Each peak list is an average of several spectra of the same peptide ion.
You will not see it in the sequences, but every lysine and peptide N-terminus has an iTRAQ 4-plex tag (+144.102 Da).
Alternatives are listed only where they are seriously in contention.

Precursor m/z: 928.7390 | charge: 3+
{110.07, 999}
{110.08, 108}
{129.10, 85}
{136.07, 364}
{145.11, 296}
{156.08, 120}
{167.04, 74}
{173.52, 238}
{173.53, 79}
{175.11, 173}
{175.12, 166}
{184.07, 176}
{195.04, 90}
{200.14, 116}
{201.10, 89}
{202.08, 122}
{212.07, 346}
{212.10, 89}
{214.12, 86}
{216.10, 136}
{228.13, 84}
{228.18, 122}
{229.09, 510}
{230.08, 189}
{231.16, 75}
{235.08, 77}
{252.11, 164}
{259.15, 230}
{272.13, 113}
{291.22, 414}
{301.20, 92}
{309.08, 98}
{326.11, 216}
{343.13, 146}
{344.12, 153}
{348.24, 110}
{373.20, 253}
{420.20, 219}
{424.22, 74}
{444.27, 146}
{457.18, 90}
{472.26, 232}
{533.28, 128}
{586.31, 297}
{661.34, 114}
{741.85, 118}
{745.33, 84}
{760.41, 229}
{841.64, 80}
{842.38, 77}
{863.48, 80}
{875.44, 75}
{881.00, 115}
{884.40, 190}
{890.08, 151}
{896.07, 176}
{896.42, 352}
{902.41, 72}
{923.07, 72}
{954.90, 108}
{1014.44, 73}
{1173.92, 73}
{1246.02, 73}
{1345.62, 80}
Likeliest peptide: NNVNS(ph)SNSNFHNNNQDVQIMNR
Reliability: low, 55%
Could also be: NNVNSS(ph)NSNFHNNNQDVQIMNR, very low, 30%; NNVNSSNS(ph)NFHNNNQDVQIMNR, very low, 10%
Organism: Plasmodium falciparum
Peaks accounted for for the leading candidate:
{110.07, 999} immonium H
{110.08, 108} unknown
{129.10, 85} unknown
{136.07, 364} unknown
{145.11, 296} intact tag
{156.08, 120} unknown
{167.04, 74} unknown
{173.52, 238} unknown
{173.53, 79} unknown
{175.11, 173} unknown
{175.12, 166} y1
{184.07, 176} unknown
{195.04, 90} unknown
{200.14, 116} unknown
{201.10, 89} unknown
{202.08, 122} unknown
{212.07, 346} unknown
{212.10, 89} unknown
{214.12, 86} unknown
{216.10, 136} unknown
{228.13, 84} unknown
{228.18, 122} unknown
{229.09, 510} unknown
{230.08, 189} unknown
{231.16, 75} a1
{235.08, 77} unknown
{252.11, 164} unknown
{259.15, 230} b1
{272.13, 113} y2-NH3
{291.22, 414} unknown
{301.20, 92} unknown
{309.08, 98} unknown
{326.11, 216} unknown
{343.13, 146} int NNN
{344.12, 153} unknown
{348.24, 110} unknown
{373.20, 253} b2
{420.20, 219} y3
{424.22, 74} unknown
{444.27, 146} a3
{457.18, 90} unknown
{472.26, 232} b3
{533.28, 128} y4
{586.31, 297} b4
{661.34, 114} y5
{741.85, 118} y12^2
{745.33, 84} unknown
{760.41, 229} y6
{841.64, 80} unknown
{842.38, 77} unknown
{863.48, 80} unknown
{875.44, 75} y7
{881.00, 115} unknown
{884.40, 190} unknown
{890.08, 151} unknown
{896.07, 176} precursor-H3PO4^3
{896.42, 352} precursor-H3PO4^3+i
{902.41, 72} unknown
{923.07, 72} unknown
{954.90, 108} unknown
{1014.44, 73} unknown
{1173.92, 73} unknown
{1246.02, 73} unknown
{1345.62, 80} y11

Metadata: This sample is of Plasmodium falciparum origin. These are HCD spectra.